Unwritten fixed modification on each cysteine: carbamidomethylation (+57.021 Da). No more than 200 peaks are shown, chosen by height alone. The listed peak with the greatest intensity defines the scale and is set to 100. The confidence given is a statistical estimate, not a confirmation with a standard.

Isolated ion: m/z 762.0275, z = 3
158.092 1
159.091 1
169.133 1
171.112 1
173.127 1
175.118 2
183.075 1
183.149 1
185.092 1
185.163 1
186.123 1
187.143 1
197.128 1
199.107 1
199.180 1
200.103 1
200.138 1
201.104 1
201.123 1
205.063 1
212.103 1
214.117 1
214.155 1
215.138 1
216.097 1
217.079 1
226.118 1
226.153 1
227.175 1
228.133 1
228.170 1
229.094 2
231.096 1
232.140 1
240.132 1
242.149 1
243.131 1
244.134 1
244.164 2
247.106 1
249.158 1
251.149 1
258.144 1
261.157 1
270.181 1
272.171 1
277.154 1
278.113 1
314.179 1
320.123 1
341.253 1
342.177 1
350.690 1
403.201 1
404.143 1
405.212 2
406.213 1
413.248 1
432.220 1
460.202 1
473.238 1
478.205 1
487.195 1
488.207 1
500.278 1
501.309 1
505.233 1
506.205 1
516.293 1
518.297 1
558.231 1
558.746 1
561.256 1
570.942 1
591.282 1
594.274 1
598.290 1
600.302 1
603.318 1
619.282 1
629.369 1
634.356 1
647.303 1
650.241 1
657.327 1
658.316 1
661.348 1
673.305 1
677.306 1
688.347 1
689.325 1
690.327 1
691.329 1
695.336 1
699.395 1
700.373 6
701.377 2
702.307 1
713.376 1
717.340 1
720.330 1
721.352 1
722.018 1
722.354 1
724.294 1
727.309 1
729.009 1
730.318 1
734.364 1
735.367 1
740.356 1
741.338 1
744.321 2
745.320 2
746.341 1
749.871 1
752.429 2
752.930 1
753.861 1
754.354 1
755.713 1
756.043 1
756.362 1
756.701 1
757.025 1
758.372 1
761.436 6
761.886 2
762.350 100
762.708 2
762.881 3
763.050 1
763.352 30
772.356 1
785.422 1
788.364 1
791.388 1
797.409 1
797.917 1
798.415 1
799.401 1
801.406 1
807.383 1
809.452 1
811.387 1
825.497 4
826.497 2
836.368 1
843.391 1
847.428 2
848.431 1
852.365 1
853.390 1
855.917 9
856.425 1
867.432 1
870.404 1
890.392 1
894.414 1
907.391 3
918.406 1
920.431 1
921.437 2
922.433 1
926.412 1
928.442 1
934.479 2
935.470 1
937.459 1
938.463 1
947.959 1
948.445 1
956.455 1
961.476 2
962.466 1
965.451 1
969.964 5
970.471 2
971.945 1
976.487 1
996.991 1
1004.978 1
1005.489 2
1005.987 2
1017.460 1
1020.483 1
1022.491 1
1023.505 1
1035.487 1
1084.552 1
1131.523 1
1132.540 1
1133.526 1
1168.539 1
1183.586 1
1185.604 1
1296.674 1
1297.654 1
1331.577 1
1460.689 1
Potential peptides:
1. GGNLTDDKSFNNSSFPSLGGNR [0.99]
Formula: C95H146N30O36; Monoisotopic mass: 2283.0516 Da; Precursor error: +4.0 ppm; Matched intensity: 12%; Source protein: Codanin-1 C-terminal domain-containing protein (100117310, A0A7M7LJ21); Location: 186-207
Annotation: 175.118 is y1+, 403.201 is y4+, 516.293 is y5+, 603.318 is y6+, 700.373 is y7+, 350.690 is y7++, 847.428 is y8+, 934.479 is y9+, 921.437 is y17++, 971.945 is y18++, 229.094 is b3+, 342.177 is b4+, 1035.487 is b10+, 969.964 is b19++, 158.092 is y1-NH3+, 690.327 is y13-NH3++, 870.404 is b9-H2O+, 1017.460 is b10-H2O+, 1131.523 is b11-H2O+, 314.179 is a4+, 756.362 is parent-NH3+++, 228.133 is internal-LGG, 240.132 is internal-SLG-H2O, 258.144 is internal-SLG, 460.202 is internal-TDDK, 701.377 is y7+ isotope, 756.701 is parent-NH3+++ isotope, 848.431 is y8+ isotope, 970.471 is b19++ isotope

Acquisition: The sample was taken from Nasonia vitripennis. Proteolytic enzyme: trypsin. What were the spectra measured on? Q Exactive HF.